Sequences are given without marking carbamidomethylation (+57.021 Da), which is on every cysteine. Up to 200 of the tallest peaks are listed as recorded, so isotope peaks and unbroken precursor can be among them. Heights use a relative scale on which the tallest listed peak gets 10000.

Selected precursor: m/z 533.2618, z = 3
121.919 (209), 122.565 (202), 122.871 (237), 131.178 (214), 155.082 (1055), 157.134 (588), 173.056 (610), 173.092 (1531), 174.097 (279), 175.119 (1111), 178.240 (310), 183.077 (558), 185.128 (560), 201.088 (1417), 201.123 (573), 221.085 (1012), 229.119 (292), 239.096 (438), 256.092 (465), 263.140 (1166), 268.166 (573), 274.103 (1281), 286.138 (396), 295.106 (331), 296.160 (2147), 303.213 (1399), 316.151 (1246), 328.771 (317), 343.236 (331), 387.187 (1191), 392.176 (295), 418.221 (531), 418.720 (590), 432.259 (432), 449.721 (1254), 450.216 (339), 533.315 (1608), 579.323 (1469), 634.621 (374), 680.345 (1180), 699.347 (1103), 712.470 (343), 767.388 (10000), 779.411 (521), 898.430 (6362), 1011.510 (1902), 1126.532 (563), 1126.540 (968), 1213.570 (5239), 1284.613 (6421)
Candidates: {"EALASDLMGMFEKR": "99%"}
Modified residues: none | Formula: C68H112N18O22S2 | Monoisotopic mass: 1596.7640 Da | Cleavages seen: 11 of 13
Matched peaks: 767.39 (y6); 1284.61 (y11); 898.43 (y7); 1213.57 (y10); 296.16 (b3-H2O); 1011.51 (y8); 173.09 (a2); 579.32 (y4); 201.09 (b2); 303.21 (y2); 274.10 (int. ASD); 449.72 (y7²⁺); 316.15 (int. SDL); 387.19 (int. LASD); 175.12 (y1); 699.35 (y12²⁺); 1126.54 (y9); 157.13 (int. AL-CO); 201.12 (int. DL-CO); 185.13 (int. AL); 183.08 (b2-H2O); 256.09 (int. ASD-H2O); 432.26 (y3); 229.12 (int. DL); 174.10 (a2+i)

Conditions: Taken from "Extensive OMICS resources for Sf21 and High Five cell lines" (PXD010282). Species listed for the study: Spodoptera frugiperda and Trichoplusia ni. Recorded for this sample: strain: High Five; material: cells; extract: tryptic peptides, high pH reversed-phase prefractionated; method: MaxQuant Andromeda peak list, HCD FTMS. Digestion was done with trypsin. The software merged each recognised isotope cluster into one peak at charge 1.